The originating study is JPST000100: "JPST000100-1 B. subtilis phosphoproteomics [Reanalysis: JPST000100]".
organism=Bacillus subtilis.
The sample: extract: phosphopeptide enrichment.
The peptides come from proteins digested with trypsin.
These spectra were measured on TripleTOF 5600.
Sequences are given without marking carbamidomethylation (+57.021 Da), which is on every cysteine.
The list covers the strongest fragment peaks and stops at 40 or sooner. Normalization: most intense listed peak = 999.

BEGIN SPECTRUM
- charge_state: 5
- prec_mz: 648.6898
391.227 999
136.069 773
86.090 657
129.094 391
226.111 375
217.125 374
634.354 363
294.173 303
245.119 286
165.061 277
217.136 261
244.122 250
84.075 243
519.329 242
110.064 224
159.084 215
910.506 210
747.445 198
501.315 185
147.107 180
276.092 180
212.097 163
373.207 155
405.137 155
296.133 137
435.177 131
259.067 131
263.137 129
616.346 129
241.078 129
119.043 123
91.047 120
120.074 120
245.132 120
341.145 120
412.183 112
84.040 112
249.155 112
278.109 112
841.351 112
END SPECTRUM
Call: M(+15.99)QEASNGKDT(+79.97)MTGHWEIM(+15.99)GLYIDKPFK
Chance of being right: 35%
Runners-up: M(+15.99)QEAS(+79.97)NGKDTM(+15.99)TGHWEIMGLYIDKPFK [5%]; M(+15.99)QEASNGKDT(+79.97)M(+15.99)TGHWEIMGLYIDKPFK [5%]; M(+15.99)QEASNGKDTM(+15.99)T(+79.97)GHWEIMGLYIDKPFK [5%]
The doubt is over which residue is modified.
Precursor neutral mass: 3238.413 Da
Peak annotations, assuming the first: 296.133: int. TGH; 341.145: b3-CH4SO; 391.227: y3; 405.137: b3; 412.183: b4-CH4SO; 501.315: y4-H2O; 519.329: y4; 616.346: y5-H2O; 634.354: y5; 747.445: y6; 910.506: y7